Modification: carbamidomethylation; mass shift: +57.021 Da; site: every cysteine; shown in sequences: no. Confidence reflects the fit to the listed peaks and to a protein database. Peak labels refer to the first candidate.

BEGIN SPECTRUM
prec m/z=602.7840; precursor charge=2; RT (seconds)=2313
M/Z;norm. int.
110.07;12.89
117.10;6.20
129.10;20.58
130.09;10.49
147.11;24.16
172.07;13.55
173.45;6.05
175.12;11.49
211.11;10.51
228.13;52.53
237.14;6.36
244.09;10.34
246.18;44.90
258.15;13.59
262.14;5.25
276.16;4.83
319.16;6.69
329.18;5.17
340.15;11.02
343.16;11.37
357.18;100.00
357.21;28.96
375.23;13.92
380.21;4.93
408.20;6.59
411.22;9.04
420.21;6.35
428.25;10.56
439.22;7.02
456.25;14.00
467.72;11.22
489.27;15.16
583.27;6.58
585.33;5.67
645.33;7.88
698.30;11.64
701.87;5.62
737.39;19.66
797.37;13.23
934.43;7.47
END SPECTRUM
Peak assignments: y1 (147.11), y2 (262.14), y3 (319.16), y4 (420.21), y5 (583.27), y6 (698.30), y7 (797.37), y8 (934.43), y8^2+ (467.72), b2 (172.07), b4 (408.20), y1-H2O (129.10), y1-NH3 (130.09), a4 (380.21), imm H (110.07)
Best hit: GNVHVDYTGDK
How sure: 0.99
Modified residues: none; Precursor mass error: +1.2 ppm; Explained intensity: 27%; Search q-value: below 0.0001; Protein: Organic solvent tolerance-like N-terminal domain-containing protein (HMPREF0397_0632, D5RBP7); Protein positions: 876-886; Protein's organism: Fusobacterium nucleatum; Observed mass: 1203.553 Da

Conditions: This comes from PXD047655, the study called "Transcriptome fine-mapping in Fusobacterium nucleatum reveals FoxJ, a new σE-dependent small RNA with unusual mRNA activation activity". Biological source: Fusobacterium nucleatum subsp. nucleatum ATCC 23726. The sample: strain: ATCC 23726; material: cells; genome: NZ_CP028109.1. The sample was digested using trypsin. Acquisition: HCD on Orbitrap Fusion.